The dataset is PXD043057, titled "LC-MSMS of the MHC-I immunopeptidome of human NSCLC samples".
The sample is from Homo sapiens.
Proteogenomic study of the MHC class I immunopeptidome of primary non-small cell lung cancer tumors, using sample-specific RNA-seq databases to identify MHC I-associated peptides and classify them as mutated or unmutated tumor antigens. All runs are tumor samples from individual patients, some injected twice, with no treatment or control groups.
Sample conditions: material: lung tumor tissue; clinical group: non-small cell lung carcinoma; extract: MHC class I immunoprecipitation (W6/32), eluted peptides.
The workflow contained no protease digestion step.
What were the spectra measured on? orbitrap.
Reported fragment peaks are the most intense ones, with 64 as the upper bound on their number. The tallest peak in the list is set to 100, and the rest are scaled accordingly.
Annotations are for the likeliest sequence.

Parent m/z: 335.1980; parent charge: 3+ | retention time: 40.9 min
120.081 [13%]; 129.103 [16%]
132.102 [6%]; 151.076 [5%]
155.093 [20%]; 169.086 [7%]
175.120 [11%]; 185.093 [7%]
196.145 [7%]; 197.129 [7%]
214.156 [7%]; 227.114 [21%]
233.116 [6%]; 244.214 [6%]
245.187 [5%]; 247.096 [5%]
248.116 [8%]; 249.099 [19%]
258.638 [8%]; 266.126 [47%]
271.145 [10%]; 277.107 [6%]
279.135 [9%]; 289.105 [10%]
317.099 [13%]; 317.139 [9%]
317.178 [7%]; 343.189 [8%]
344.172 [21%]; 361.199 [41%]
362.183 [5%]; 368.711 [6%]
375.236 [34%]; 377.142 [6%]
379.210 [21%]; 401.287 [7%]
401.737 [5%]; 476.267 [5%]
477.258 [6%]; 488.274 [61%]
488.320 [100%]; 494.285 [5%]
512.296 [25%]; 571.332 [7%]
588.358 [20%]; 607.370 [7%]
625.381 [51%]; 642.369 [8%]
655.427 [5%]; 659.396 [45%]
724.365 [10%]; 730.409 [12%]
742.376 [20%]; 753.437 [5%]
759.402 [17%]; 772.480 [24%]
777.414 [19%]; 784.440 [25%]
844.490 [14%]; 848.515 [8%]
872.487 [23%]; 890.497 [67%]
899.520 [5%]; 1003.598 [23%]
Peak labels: 132.102: y1, 245.187: y2, 401.287: y3, 488.320: y4, 625.381: y5, 266.126: b2, 379.210: b3, 258.638: b4 2+, 759.402: b6, 872.487: b7, 607.370: y5-H2O, 848.515: y7-H2O, 248.116: b2-H2O, 249.099: b2-NH3, 361.199: b3-H2O, 362.183: b3-NH3, 742.376: b6-NH3, 844.490: a7, 494.285: int(LHSR)
Leading candidate: HQLHSRLI (prob. 99%)
Modifications: none; Elemental formula: C44H74N16O11; Calculated mass: 1002.5723 Da; Mass error: -0.1 ppm; Intensity explained: 39%; Cleavages seen: 6 of 7; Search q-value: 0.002; Protein: Dynactin subunit 1 (DCTN1, Q14203); Location: 1270-1277; Protein's organism: Homo sapiens; Observed mass: 1002.572 Da; Order not fixed by the main ion series: H1-Q2